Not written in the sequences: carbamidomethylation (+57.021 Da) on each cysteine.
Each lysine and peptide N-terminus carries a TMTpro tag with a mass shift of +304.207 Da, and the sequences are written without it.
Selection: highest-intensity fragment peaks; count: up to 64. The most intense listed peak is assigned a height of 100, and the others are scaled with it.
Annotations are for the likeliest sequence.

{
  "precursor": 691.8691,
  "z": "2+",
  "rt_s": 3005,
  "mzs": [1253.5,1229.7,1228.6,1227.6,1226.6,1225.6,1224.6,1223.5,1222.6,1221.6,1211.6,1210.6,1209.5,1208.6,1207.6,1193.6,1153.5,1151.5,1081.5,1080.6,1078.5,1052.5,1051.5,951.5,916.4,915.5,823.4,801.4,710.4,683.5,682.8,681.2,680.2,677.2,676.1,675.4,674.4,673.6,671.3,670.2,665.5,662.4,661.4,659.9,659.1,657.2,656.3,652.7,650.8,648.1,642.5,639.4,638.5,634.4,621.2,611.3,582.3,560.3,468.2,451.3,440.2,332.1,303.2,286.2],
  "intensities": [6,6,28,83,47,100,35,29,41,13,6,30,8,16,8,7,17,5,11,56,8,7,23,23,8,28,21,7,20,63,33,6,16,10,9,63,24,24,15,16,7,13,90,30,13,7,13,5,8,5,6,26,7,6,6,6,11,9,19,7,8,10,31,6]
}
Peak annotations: {"y(2)": 303.2, "y(4)": 560.3, "y(6)": 801.4, "y(7)": 915.5, "b(1)": 468.2, "b(2)": 582.3, "b(3)": 710.4, "b(4)": 823.4, "b(5)": 951.5, "b(6)": 1080.6, "b(7)": 1208.6, "y(2)-NH3": 286.2, "y(5)-NH3": 656.3, "a(1)": 440.2, "precursor-H2O(2+)": 682.8, "y(5)-NH3 iso1": 657.2, "y(7) iso1": 916.4, "b(6) iso1": 1081.5, "b(7) iso1": 1209.5}
What it could be:
  YNQLQEQR - very high, 99%
PTMs: only the fixed ones; Elemental formula: C53[13C]7H96N16[15N]2O19; Calculated monoisotopic mass: 1381.7275 Da; Bond coverage: 7 of 7; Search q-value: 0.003; Protein: Hamartin (TSC1, Q92574); Location: 761-768; Precursor neutral mass: 1381.724 Da; Residues whose order the peaks leave open: none

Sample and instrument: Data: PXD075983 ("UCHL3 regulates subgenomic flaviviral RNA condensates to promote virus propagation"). The sample derives from Homo sapiens. Conditions of this sample: strain: HEK293; material: streptavidin pulldown of cell lysate; extract: biotinylated proteins (BASU proximity labelling, streptavidin enrichment); mixed conditions: ZIKV sfRNA-BoxB or control RNA motif, Zika virus or mock infection. Protease used: trypsin. Mass spectrometer: Q Exactive HF. Fragmentation method: CID. Expect fragment mass errors of up to 0.5 m/z.